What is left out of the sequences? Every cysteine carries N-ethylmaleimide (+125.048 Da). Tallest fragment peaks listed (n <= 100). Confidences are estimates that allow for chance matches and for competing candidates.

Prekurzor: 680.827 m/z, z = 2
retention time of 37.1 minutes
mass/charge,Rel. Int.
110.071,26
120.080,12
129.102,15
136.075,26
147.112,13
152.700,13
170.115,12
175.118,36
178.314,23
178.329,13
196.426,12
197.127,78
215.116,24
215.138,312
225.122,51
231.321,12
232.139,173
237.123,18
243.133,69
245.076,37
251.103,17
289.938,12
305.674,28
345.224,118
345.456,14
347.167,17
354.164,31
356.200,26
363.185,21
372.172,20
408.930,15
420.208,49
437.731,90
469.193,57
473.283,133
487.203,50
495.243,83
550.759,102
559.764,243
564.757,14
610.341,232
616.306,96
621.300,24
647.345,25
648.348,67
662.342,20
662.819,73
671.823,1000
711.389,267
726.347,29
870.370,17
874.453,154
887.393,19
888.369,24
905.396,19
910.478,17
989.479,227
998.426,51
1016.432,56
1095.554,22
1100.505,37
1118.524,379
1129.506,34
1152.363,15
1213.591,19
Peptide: EIEDYTHQIGR - 0.99
PTMs: none
Intensity explained: 85%
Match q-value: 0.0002
Precursor neutral mass: 1359.639 Da
Stretches of unproven order: none
Peak annotations: 110.07 [imm. H] | 136.08 [imm. Y] | 175.12 [y1] | 215.12 [y2-17] | 215.14 [a2] | 225.12 [b2-18] | 232.14 [y2] | 243.13 [b2] | 245.08 [int(ED)] | 305.67 [y5^2+] | 345.22 [y3] | 354.16 [b3-18] | 356.20 [y6^2+] | 437.73 [y7^2+] | 469.19 [b4-18] | 473.28 [y4] | 487.20 [b4] | 495.24 [y8^2+] | 550.76 [y9-18^2+] | 559.76 [y9^2+] | 610.34 [y5] | 616.31 [y10^2+] | 671.82 [parent-18^2+] | 711.39 [y6] | 870.37 [b7-18] | 874.45 [y7] | 888.37 [b7] | 989.48 [y8] | 998.43 [b8-18] | 1016.43 [b8] | 1100.51 [y9-18] | 1118.52 [y9] | 1129.51 [b9] | 1213.59 [y10-18]

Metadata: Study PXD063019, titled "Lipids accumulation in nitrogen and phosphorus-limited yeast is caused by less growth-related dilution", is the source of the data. The study covers Yarrowia lipolytica and Rhodotorula toruloides. The protease used was trypsin. The fragments were produced by HCD.